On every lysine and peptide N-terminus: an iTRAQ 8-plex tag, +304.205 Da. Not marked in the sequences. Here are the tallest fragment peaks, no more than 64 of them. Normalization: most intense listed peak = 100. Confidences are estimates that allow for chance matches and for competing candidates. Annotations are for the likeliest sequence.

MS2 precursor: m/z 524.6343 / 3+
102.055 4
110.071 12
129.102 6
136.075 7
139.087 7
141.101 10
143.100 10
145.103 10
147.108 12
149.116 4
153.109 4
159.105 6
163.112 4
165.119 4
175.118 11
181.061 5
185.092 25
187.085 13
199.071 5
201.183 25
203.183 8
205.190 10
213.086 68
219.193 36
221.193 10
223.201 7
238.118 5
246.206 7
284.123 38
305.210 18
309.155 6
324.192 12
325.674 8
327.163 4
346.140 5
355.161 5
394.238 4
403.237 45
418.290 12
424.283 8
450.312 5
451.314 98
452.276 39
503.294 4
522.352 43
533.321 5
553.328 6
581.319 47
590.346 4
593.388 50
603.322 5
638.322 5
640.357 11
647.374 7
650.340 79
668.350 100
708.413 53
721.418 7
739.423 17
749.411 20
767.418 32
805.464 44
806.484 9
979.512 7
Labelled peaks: [(451.314, "y(1)"), (522.352, "y(2)"), (593.388, "y(3)"), (708.413, "y(4)"), (805.464, "y(5)"), (403.237, "y(5) 2+"), (452.276, "b(1)"), (581.319, "b(2)"), (668.350, "b(3)"), (767.418, "b(4)"), (650.340, "b(3)-H2O"), (749.411, "b(4)-H2O"), (424.283, "a(1)"), (553.328, "a(2)"), (640.357, "a(3)"), (739.423, "a(4)"), (185.092, "int. PD-CO"), (213.086, "int. PD"), (284.123, "int. PDA"), (355.161, "int. PDAA"), (102.055, "E immonium"), (305.210, "cleaved tag")]
Best candidate: FESVPDAAK
Posterior probability: 0.99
Precursor mass error: -0.4 ppm | Share of listed intensity explained: 71% | Species: Phaeodactylum tricornutum | Measured neutral mass: 1570.881 Da

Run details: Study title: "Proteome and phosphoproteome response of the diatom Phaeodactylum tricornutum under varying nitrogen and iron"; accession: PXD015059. The specimen is from Phaeodactylum tricornutum. Recorded for this sample: material: cells. Enzyme: trypsin. The mass spectrometer was LTQ Orbitrap Velos.